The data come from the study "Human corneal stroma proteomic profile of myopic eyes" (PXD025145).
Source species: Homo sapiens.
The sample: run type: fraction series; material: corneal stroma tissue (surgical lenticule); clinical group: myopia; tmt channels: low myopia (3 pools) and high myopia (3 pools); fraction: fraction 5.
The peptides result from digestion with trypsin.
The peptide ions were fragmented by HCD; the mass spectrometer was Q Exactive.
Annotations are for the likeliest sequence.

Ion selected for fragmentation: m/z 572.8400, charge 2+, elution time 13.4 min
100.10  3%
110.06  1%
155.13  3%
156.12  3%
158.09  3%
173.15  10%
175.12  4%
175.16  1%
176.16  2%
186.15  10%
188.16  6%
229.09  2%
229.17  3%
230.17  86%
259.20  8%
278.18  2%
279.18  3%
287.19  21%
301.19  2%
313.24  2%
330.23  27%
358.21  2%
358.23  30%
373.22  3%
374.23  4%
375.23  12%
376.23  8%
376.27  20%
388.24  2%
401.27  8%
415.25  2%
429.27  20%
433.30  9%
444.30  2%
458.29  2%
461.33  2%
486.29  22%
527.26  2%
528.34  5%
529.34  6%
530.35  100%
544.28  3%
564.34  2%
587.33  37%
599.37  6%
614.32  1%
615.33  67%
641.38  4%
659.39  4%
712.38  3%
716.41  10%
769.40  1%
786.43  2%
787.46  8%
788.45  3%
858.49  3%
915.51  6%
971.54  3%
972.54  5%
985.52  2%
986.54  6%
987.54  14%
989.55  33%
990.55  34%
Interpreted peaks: {"376.27": "y1 +K(tmt)", "433.30": "y2 +G", "530.35": "y3 +P", "659.39": "y4 +E", "716.41": "y5 +G", "858.49": "y7 +AA", "287.19": "b1 +(tmt)-G", "358.23": "b2 +A", "429.27": "b3 +A", "486.29": "b4 +G", "615.33": "b5 +E", "712.38": "b6 +P", "769.40": "b7 +G", "641.38": "y4-H2O", "259.20": "a1", "330.23": "a2", "401.27": "a3", "458.29": "a4", "587.33": "a5", "230.17": "tag ion"}
Candidate: (tmt)-GAAGEPGK(tmt) (very strong, 99%)
Calculated mass: 1143.6654 Da
Error: +0.1 ppm
Bonds covered: 7 of 7
From protein: Collagen alpha-1(I) chain (COL1A1, P02452)
Position in protein: 587-594
Precursor neutral mass: 1143.665 Da
Order not shown by the fragments: none